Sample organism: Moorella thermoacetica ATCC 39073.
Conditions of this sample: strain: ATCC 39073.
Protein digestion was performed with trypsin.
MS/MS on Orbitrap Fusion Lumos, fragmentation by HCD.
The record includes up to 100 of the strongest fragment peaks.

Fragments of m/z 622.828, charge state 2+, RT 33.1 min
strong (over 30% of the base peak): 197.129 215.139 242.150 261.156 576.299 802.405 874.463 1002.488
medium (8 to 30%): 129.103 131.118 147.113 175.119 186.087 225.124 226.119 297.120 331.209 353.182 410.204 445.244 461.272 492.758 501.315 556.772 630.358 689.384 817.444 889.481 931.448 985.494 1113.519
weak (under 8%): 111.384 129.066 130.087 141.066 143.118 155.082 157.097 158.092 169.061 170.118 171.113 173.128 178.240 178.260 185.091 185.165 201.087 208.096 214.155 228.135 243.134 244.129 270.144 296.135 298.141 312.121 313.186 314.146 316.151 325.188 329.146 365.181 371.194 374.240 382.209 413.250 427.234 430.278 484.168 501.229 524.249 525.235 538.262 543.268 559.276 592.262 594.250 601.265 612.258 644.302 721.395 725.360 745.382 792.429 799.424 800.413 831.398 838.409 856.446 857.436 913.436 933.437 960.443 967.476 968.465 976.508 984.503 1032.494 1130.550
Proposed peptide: ELQGQIDSINK - 99%
Calculated mass: 1243.6408 Da | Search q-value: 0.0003 | Source protein: Copper amine oxidase-like protein (Moth_2367, Q2RFZ0) | Location: 100-110 | Protein's organism: Moorella thermoacetica | Neutral mass: 1243.641 Da | Residues the ladder does not order: E1-L2
Matched peaks:
874.463 → y8+
215.139 → a2+
576.299 → y5+
261.156 → y2+
225.124 → b2-H2O+
689.384 → y6+
461.272 → y4+
353.182 → b3-H2O+
985.494 → y9-NH3+
129.103 → y1-H2O+
492.758 → y9-H2O++
410.204 → b4-H2O+
147.113 → y1+
817.444 → y7+
244.129 → y2-NH3+
857.436 → y8-NH3+
314.146 → internal-QGQ
374.240 → y3+
984.503 → b9+
130.087 → y1-NH3+
298.141 → internal-IDS-H2O
800.413 → y7-NH3+
427.234 → internal-LQGQ
316.151 → internal-IDS
243.134 → b2+
538.262 → b5-H2O+
371.194 → b3+
856.446 → y8-H2O+
967.476 → b9-NH3+
799.424 → y7-H2O+
559.276 → y5-NH3+
Apparently also in the isolation window: IQAEGDEAVGVR/2 at m/z 622.32, with y1+ 175.119, b2+ 242.150, b3+ 313.186, y3+ 331.209, y4+ 430.278, y5+ 501.315, y6+ 630.358, y7+ 745.382, y8+ 802.405, y9+ 931.448, y10+ 1002.488, y11+ 1130.550